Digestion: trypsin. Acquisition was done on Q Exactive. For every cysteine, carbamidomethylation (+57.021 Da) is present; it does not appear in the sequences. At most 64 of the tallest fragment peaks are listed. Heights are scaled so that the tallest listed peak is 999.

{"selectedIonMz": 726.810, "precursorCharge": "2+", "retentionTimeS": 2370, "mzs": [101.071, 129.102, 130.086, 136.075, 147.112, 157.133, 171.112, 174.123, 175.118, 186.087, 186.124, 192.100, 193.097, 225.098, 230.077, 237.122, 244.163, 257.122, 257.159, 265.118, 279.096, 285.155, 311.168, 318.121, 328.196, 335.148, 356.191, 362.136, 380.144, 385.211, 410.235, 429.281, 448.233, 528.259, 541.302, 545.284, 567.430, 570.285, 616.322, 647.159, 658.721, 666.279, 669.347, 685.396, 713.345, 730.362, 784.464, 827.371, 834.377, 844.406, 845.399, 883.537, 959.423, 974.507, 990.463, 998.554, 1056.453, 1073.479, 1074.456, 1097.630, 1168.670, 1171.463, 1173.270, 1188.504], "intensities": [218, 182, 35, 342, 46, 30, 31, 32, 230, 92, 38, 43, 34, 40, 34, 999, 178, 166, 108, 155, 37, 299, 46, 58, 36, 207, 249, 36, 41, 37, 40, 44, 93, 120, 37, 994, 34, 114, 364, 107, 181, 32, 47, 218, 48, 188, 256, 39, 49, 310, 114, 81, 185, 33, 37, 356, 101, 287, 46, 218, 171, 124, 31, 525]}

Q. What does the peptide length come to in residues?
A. Length: 12 residues.

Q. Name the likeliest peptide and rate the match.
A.
- TYDNDNNAPICR (very strong, 99%)

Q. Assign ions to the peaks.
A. {"y1": 175.118, "y2": 335.148, "y3": 448.233, "y4": 545.284, "y5": 616.322, "y6": 730.362, "y7": 844.406, "y9": 1073.479, "y10": 1188.504, "b2": 265.118, "b3": 380.144, "y2-NH3": 318.121, "y4-NH3": 528.259, "y9-NH3": 1056.453, "b3-H2O": 362.136, "a2": 237.122, "internal NA": 186.087, "internal DN": 230.077, "internal YD": 279.096, "imm(Y)": 136.075}

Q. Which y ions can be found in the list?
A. y1, y2, y3, y4, y5, y6, y7, y9 and y10.

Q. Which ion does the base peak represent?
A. m/z: 237.122 | Ion: a2 | Description: the first 2 residues (TY), charge 1+, minus CO

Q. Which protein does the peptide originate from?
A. TNFRSF19 (MEDL_68545, A0A8S3VPP5), residues 431 to 442.